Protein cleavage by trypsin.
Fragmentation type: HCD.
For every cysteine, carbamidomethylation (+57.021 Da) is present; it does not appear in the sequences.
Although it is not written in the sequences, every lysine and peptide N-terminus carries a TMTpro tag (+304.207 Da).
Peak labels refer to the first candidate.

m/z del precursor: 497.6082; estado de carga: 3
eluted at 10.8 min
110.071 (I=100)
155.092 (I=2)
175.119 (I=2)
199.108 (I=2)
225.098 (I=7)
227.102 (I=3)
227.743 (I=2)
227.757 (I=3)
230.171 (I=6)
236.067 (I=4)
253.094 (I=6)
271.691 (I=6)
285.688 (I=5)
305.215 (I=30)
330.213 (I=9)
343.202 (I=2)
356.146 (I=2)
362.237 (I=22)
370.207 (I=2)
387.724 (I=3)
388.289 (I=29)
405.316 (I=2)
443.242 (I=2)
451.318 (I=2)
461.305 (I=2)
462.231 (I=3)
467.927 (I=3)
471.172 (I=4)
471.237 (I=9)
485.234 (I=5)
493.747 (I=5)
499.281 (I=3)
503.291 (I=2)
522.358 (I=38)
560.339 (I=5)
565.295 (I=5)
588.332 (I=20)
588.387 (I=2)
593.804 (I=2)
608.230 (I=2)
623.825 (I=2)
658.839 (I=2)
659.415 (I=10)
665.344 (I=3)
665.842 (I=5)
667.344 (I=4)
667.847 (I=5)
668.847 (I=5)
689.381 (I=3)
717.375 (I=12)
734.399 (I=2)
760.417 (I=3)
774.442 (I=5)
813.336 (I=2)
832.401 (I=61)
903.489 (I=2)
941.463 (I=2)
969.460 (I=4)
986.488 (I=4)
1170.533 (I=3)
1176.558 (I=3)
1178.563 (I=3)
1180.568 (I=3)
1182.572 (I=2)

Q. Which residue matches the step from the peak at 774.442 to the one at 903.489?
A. The two peaks differ by 129.047; this matches glutamate (E), residue mass 129.043.

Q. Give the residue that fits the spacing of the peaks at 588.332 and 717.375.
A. Gap of 129.043 observed, consistent with residue mass 129.043 for glutamate (E).

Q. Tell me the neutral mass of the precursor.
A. It is 1489.803 Da, since (m/z − 1.00728) × 3 gives that value.

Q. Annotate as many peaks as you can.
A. 110.071 -> imm(H), 199.108 -> internal PE-CO, 225.098 -> internal DH-CO, 227.102 -> internal PE, 253.094 -> internal DH, 305.215 -> whole tag, 330.213 -> y3^2, 356.146 -> internal PEE, 362.237 -> b1, 387.724 -> y4^2, 443.242 -> y5-H2O^2, 471.172 -> internal PEED, 485.234 -> b6^2, 522.358 -> y2, 560.339 -> a3, 565.295 -> y7^2, 588.332 -> b3, 608.230 -> internal PEEDH, 659.415 -> y3, 689.381 -> a4, 717.375 -> b4, 774.442 -> y4, 832.401 -> b5, 903.489 -> y5, 941.463 -> a6, 969.460 -> b6

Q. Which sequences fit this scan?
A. GPEEDHKA (secure, 99%)

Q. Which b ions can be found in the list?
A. b1, b3, b4, b5 and b6.

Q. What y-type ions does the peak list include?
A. y2, y3, y4, y5 and y7.

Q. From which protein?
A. Ubiquinol-cytochrome c reductase complex assembly factor 2 (UQCC2, Q9BRT2), residues 119 to 126.